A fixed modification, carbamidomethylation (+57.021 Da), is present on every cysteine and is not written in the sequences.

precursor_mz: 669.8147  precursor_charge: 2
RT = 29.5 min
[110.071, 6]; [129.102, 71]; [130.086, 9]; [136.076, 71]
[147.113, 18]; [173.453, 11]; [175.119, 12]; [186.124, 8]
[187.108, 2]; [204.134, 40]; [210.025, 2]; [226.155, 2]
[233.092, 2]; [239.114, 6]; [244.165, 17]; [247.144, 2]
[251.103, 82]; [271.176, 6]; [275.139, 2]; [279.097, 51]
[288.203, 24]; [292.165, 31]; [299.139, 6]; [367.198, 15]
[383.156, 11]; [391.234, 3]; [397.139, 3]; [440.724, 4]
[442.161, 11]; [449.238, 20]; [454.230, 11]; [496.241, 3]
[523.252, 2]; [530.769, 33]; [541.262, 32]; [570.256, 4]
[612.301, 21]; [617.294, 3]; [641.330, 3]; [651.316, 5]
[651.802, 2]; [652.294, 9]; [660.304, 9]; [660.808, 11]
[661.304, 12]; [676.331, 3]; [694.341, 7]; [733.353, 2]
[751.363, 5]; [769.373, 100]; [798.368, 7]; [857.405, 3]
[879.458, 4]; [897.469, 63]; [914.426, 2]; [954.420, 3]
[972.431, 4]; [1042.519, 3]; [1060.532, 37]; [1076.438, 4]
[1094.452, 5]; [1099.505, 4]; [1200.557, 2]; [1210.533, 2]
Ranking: {"DYYKVESSYGK": "99%"}
Error: +0.7 ppm
Order not shown by the fragments: V5-E6
Interpreted peaks:
[110.071, 6] = n/a; [129.102, 71] = y1-H2O; [130.086, 9] = y1-NH3; [136.076, 71] = imm. Y
[147.113, 18] = y1; [173.453, 11] = n/a; [175.119, 12] = n/a; [186.124, 8] = y2-H2O
[187.108, 2] = y2-NH3; [204.134, 40] = y2; [210.025, 2] = n/a; [226.155, 2] = n/a
[233.092, 2] = n/a; [239.114, 6] = n/a; [244.165, 17] = n/a; [247.144, 2] = n/a
[251.103, 82] = a2; [271.176, 6] = n/a; [275.139, 2] = n/a; [279.097, 51] = b2
[288.203, 24] = n/a; [292.165, 31] = internal YK; [299.139, 6] = n/a; [367.198, 15] = y3
[383.156, 11] = n/a; [391.234, 3] = internal YKV; [397.139, 3] = n/a; [440.724, 4] = y8-NH3^2
[442.161, 11] = b3; [449.238, 20] = y8^2; [454.230, 11] = y4; [496.241, 3] = n/a
[523.252, 2] = y5-H2O; [530.769, 33] = y9^2; [541.262, 32] = y5; [570.256, 4] = b4
[612.301, 21] = y10^2; [617.294, 3] = n/a; [641.330, 3] = n/a; [651.316, 5] = b5-H2O
[651.802, 2] = n/a; [652.294, 9] = b5-NH3; [660.304, 9] = n/a; [660.808, 11] = precursor-H2O^2
[661.304, 12] = precursor-NH3^2; [676.331, 3] = n/a; [694.341, 7] = n/a; [733.353, 2] = n/a
[751.363, 5] = y7-H2O; [769.373, 100] = y7; [798.368, 7] = b6; [857.405, 3] = n/a
[879.458, 4] = y8-H2O; [897.469, 63] = y8; [914.426, 2] = n/a; [954.420, 3] = b8-H2O
[972.431, 4] = b8; [1042.519, 3] = y9-H2O; [1060.532, 37] = y9; [1076.438, 4] = n/a
[1094.452, 5] = n/a; [1099.505, 4] = n/a; [1200.557, 2] = n/a; [1210.533, 2] = n/a

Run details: Species in the dataset: Sulfurospirillum multivorans and Sulfurospirillum cavolei NBRC 109482. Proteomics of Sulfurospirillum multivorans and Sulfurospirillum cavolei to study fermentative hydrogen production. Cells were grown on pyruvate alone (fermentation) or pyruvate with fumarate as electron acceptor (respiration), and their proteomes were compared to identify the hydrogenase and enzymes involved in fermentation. Digested with trypsin. Instrument: Orbitrap Fusion (fragmentation by HCD).